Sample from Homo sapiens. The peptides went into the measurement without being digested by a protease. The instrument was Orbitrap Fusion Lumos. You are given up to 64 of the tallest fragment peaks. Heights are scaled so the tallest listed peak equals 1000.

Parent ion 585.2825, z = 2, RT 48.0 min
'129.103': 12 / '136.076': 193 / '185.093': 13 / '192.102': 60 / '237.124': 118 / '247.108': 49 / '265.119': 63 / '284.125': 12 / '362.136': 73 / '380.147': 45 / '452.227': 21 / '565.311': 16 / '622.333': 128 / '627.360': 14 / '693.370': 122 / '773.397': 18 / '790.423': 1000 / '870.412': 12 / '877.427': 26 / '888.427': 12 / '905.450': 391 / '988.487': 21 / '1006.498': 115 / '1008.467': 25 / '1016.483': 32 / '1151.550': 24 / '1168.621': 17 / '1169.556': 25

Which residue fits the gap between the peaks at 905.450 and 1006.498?
With a residue mass of 101.048, threonine (T) matches the gap of 101.048.

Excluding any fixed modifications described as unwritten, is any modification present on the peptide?
No reportable modification.

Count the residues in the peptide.
Length: 10 residues.

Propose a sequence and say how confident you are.
YTDPAGLRNY, very strong, 99%

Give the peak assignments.
immonium Y (136.076), a2 (237.124), b2-H2O (247.108), b2 (265.119), int. DPA (284.125), b3-H2O (362.136), b3 (380.147), y3 (452.227), y4 (565.311), y5 (622.333), y6 (693.370), y7-NH3 (773.397), y7 (790.423), y8-NH3 (888.427), y8 (905.450), b9 (988.487), y9 (1006.498), precursor (1169.556)

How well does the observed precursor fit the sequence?
The m/z calculates to 585.2829, so the error is -0.7 ppm.

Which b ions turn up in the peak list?
b2, b3 and b9.